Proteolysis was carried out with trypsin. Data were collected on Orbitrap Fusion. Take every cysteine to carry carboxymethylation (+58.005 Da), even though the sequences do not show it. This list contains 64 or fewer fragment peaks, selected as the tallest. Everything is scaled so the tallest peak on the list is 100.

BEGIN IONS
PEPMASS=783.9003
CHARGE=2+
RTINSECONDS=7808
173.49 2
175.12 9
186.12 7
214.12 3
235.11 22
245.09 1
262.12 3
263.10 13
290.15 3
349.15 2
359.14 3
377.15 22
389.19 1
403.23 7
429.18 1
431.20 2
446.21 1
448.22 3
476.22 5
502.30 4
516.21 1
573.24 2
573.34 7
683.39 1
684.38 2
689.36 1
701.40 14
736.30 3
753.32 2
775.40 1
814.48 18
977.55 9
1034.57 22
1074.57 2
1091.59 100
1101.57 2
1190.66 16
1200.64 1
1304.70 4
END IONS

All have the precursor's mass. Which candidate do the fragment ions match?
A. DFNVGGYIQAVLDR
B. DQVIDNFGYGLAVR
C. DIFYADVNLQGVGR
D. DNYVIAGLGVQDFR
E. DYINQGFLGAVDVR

A - DFNVGGYIQAVLDR. b and y ions matched: 16 for A, 1 for B, 1 for C, 1 for D and 1 for E.

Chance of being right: 0.99
Labelled peaks: 1091.59 y10, 377.15 b3, 1034.57 y9, 235.11 a2, 814.48 y7, 1190.66 y11, 701.40 y6, 263.10 b2, 175.12 y1, 977.55 y8, 403.23 y3, 573.34 y5, 186.12 int NV-CO, 476.22 b4, 502.30 y4, 1304.70 y12, 290.15 y2, 359.14 b3-H2O, 448.22 a4, 736.30 b7-NH3, 214.12 int NV, 262.12 int FN, 349.15 a3, 684.38 y6-NH3, 1074.57 y10-NH3, 753.32 b7, 573.24 b6-NH3, 516.21 b5-NH3, 683.39 y6-H2O, 245.09 b2-H2O